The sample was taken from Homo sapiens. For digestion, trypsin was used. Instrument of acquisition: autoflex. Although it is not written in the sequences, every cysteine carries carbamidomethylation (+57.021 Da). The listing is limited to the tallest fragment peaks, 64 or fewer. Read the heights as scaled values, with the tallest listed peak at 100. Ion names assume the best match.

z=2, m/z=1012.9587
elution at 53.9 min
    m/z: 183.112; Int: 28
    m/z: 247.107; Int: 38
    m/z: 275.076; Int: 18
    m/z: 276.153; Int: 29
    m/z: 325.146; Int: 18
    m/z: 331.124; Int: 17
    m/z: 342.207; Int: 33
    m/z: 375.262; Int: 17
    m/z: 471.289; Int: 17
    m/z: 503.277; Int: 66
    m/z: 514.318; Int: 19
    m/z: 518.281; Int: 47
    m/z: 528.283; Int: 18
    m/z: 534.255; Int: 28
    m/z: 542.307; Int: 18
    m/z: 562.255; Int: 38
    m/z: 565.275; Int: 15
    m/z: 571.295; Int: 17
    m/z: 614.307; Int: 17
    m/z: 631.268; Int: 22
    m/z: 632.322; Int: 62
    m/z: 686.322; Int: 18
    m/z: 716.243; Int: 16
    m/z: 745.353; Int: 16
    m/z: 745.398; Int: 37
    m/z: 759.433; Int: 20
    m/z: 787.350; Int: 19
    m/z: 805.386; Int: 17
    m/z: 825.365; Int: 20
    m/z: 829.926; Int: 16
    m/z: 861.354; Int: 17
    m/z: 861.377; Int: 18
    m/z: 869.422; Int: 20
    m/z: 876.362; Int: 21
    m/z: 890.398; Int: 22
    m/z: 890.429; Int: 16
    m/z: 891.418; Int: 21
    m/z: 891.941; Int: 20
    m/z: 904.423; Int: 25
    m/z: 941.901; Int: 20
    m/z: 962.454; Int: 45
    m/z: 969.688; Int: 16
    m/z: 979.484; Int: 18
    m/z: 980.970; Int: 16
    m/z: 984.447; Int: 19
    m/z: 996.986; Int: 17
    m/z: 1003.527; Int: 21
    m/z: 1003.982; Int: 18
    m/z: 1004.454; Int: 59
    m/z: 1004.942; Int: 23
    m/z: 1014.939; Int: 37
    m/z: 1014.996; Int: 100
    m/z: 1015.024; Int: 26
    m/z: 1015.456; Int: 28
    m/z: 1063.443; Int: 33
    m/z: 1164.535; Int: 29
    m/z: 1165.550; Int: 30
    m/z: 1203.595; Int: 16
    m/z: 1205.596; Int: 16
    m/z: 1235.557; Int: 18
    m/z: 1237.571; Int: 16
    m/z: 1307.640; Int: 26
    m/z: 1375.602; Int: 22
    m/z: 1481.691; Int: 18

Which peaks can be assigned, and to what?
b2-CH4SO at 183.112, b2 at 247.107, y2 at 276.153, y4 at 503.277, a5 at 534.255, b5 at 562.255, y5-H2O at 614.307, y5 at 632.322, y6 at 745.398, b8 at 861.377, y8 at 962.454, precursor-NH3++ at 1004.454, b9 at 1063.443, y9 at 1164.535, y10 at 1235.557, b12-H2O at 1375.602

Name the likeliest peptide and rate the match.
1) M(ox)VSDINNAW(ox)GCLEQVEK, 90%

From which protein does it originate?
Alpha-actinin-1 (ACTN1, P12814), residues 360 to 376.